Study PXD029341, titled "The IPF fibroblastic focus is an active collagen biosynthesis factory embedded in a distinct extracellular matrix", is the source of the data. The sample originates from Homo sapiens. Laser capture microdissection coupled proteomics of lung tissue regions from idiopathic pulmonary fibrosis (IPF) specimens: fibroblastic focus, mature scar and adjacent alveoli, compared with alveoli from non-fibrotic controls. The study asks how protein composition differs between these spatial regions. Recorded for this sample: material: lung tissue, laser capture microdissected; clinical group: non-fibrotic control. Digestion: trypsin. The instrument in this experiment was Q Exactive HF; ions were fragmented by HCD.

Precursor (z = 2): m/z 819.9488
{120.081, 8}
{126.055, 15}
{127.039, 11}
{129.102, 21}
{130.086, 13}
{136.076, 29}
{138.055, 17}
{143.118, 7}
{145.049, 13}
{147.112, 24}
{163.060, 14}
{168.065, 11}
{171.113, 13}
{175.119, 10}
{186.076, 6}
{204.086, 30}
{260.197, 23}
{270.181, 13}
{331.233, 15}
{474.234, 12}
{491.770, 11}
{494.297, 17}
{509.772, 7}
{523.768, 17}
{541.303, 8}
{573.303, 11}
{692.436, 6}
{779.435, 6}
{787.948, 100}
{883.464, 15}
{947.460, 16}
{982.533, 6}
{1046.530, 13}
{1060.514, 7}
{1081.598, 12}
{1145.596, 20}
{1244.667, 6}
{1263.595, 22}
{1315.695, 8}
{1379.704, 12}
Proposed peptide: RK[Formyl]TVTAM[Oxidation]DVVYALK (25%); else [Formyl]-RKTVTAM[Oxidation]DVVYALK (5%)
The doubt is over which residue is modified.
Identified fragments (best match):
{120.081, 8} (?)
{126.055, 15} (?)
{127.039, 11} (?)
{129.102, 21} (y1-H2O+)
{130.086, 13} (y1-NH3+)
{136.076, 29} (imm. Y)
{138.055, 17} (?)
{143.118, 7} (?)
{145.049, 13} (?)
{147.112, 24} (y1+)
{163.060, 14} (?)
{168.065, 11} (?)
{171.113, 13} (?)
{175.119, 10} (?)
{186.076, 6} (?)
{204.086, 30} (?)
{260.197, 23} (y2+)
{270.181, 13} (?)
{331.233, 15} (y3+)
{474.234, 12} (b8++)
{491.770, 11} (?)
{494.297, 17} (y4+)
{509.772, 7} (?)
{523.768, 17} (b9++)
{541.303, 8} (?)
{573.303, 11} (b10++)
{692.436, 6} (y6+)
{779.435, 6} (?)
{787.948, 100} (precursor-CH4SO++)
{883.464, 15} (b8-CH4SO+)
{947.460, 16} (b8+)
{982.533, 6} (b9-CH4SO+)
{1046.530, 13} (b9+)
{1060.514, 7} (?)
{1081.598, 12} (b10-CH4SO+)
{1145.596, 20} (b10+)
{1244.667, 6} (b11-CH4SO+)
{1263.595, 22} (?)
{1315.695, 8} (b12-CH4SO+)
{1379.704, 12} (b12+)